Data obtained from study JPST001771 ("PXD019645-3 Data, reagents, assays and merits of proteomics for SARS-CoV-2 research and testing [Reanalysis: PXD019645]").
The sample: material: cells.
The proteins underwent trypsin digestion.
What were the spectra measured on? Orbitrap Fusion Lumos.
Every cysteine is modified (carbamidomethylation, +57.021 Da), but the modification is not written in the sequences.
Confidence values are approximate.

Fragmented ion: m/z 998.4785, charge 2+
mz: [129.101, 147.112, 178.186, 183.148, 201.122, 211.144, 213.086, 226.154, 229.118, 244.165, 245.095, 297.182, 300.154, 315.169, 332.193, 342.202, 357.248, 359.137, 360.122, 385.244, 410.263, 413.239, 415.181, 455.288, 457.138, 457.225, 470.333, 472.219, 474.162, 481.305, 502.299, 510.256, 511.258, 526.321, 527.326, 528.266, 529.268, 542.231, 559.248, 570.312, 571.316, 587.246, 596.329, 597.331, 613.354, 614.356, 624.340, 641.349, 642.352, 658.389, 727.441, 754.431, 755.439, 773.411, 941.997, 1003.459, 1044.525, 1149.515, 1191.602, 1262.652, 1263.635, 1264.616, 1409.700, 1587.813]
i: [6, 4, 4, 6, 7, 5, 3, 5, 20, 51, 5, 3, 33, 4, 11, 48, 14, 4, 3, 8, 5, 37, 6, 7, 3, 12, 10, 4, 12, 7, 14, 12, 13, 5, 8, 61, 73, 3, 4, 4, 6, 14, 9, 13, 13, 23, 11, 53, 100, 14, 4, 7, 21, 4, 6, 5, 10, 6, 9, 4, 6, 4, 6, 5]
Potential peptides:
1. DPM[Oxidation]NLFAFGDVDGVGINAK	0.99
Modifications: oxidation on M3
Chemical formula: C88H134N22O29S
Calculated mass: 1994.9408 Da
Matched intensity: 20%
Cleavages seen: 12 of 18
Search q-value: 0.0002
Measured neutral mass: 1994.942 Da
Residues whose order the peaks leave open: D1-P2, G9-V11, G13-V14, G15-I16, N17-A18
Explained peaks: 129.10 [y1-H2O]; 147.11 [y1]; 201.12 [y2-NH3]; 213.09 [b2]; 315.17 [y3-NH3]; 332.19 [y3]; 360.12 [b3]; 457.14 [b4-NH3]; 474.16 [b4]; 502.30 [y5]; 587.25 [b5]; 641.35 [y7-NH3]; 658.39 [y7]; 773.41 [y8]; 1044.53 [y11]; 1191.60 [y12]; 1262.65 [y13]; 1409.70 [y14]